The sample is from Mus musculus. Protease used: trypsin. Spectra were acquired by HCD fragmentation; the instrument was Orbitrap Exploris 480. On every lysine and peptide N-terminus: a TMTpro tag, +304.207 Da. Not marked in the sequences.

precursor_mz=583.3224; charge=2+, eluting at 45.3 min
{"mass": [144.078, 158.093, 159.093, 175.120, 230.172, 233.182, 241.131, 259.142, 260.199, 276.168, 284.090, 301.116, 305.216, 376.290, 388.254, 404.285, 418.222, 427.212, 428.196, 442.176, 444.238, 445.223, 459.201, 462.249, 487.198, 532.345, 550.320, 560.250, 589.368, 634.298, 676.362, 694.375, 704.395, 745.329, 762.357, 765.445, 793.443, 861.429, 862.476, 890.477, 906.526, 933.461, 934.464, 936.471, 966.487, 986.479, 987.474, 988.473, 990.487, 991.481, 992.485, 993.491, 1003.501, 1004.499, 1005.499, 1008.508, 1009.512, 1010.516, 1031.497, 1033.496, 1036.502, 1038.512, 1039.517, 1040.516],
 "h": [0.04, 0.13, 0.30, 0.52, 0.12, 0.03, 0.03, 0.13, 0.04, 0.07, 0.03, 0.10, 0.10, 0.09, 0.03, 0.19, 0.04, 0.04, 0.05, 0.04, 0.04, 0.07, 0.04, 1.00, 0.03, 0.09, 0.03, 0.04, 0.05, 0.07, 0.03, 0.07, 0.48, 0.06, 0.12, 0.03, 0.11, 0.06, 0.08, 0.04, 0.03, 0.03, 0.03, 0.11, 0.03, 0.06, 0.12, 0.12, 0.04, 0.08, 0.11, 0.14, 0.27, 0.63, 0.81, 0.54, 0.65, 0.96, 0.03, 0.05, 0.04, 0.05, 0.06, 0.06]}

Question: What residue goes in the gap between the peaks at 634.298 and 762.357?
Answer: Gap of 128.059 observed, consistent with residue mass 128.059 for glutamine (Q).

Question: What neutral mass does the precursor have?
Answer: A neutral mass of 1164.630 Da follows from (m/z − 1.00728) × 2.

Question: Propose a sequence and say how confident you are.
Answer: VQGDWTR 99%

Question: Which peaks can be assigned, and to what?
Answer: 158.093 [y1-NH3]; 159.093 [imm W]; 175.120 [y1]; 259.142 [y2-NH3]; 276.168 [y2]; 301.116 [int. QGD]; 305.216 [cleaved tag]; 376.290 [a1]; 404.285 [b1]; 444.238 [y3-H2O]; 445.223 [y3-NH3]; 462.249 [y3]; 487.198 [int. QGDW]; 532.345 [b2]; 560.250 [y4-NH3]; 589.368 [b3]; 634.298 [y5]; 704.395 [b4]; 745.329 [y6-NH3]; 762.357 [y6]; 862.476 [a5]; 890.477 [b5]

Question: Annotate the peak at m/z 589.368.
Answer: m/z 589.368 is assigned as b3, that is, the first 3 residues (VQG), charge 1+.